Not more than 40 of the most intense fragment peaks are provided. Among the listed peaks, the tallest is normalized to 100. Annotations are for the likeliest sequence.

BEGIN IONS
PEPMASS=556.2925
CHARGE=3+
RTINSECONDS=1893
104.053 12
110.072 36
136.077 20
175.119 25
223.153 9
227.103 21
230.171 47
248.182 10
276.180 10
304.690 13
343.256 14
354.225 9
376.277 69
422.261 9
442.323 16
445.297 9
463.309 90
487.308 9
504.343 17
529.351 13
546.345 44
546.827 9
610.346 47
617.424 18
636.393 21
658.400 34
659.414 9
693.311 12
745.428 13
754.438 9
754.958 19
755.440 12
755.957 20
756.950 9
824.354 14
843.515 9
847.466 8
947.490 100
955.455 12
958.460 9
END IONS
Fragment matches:
104.053: immonium M
230.171: cleaved tag
376.277: y1
422.261: y5(2+)
487.308: y2-NH3
504.343: y2
617.424: y3
693.311: b4
824.354: b5
843.515: y5
Peptide call: (tmt)-NM(ox)DSMPELQK(tmt) (prob. 0.98)
Modified residues: a TMT 6/10/11-plex tag on the N-terminus, oxidation on M2 and a TMT 6/10/11-plex tag on K10
Source protein: Regulator of nonsense transcripts 1 (Upf1, A0A0U1RS25)
Position in protein: 573-582
Neutral mass: 1665.856 Da

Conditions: This one is from Rattus norvegicus. Sample details: material: adenohypophysis; multiplexed conditions: negative control and GnRH (gonadorelin) treated. Proteins were proteolysed with trypsin. Recorded with HCD fragmentation (instrument: Q Exactive HF).